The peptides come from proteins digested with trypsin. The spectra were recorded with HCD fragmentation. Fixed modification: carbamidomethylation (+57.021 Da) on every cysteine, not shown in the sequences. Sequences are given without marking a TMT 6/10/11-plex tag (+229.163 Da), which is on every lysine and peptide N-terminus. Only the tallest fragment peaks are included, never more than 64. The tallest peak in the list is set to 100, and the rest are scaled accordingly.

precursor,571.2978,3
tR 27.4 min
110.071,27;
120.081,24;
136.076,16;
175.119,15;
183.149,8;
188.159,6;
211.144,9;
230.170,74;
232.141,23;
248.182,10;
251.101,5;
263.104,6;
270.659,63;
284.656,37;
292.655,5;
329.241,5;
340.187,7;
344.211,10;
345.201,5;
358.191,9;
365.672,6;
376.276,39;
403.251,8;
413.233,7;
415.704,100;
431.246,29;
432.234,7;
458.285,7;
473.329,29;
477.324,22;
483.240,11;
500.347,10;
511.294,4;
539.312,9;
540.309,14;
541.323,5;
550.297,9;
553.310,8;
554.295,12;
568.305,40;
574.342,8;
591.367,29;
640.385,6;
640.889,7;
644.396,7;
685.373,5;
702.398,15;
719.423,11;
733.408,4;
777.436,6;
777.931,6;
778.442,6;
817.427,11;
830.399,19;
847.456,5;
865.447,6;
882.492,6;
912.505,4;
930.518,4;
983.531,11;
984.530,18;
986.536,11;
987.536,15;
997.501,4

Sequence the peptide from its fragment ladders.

The precursor, m/z 571.2978 with charge state 3+, has neutral mass 1710.872 Da.

The y series is read from the C-terminus and starts from water plus a proton (19.018):
y1 376.276: +357.258 = K(+229.16)
y2 477.324: +101.048 = T
y3 591.367: +114.043 = N
y4 719.423: +128.056 = Q
y5 882.492: +163.069 = Y
From the last y ion to the whole peptide (MH+): 829.39 = a gap, left open

Series: b; read from: N-terminus; start: a proton (1.007):
b1 344.211: +343.204 = N with the terminal +229.16
b2 431.246: +87.035 = S
b3 568.305: +137.059 = H
b5 830.399: +262.094 = a gap, perhaps D + F, or M + M

From these steps alone: NSH(262.094 Da)YQNTK.

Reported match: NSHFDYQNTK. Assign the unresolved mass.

FD accounts for the 262.094 gap (calc. 262.095).
Peptide mass: 1710.873 Da (calculated).

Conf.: 0.99
Fragment ions: 415.704 is b5²⁺, 230.170 is cleaved tag, 568.305 is b3, 376.276 is y1, 284.656 is b3²⁺, 431.246 is b2, 591.367 is y3, 110.071 is immonium H, 120.081 is immonium F, 477.324 is y2, 830.399 is b5, 136.076 is immonium Y, 702.398 is y4-NH3, 540.309 is a3, 719.423 is y4, 344.211 is b1, 550.297 is b3-H2O, 358.191 is b4²⁺, 403.251 is a2, 574.342 is y3-NH3, 413.233 is b2-H2O, 882.492 is y5, 263.104 is internal FD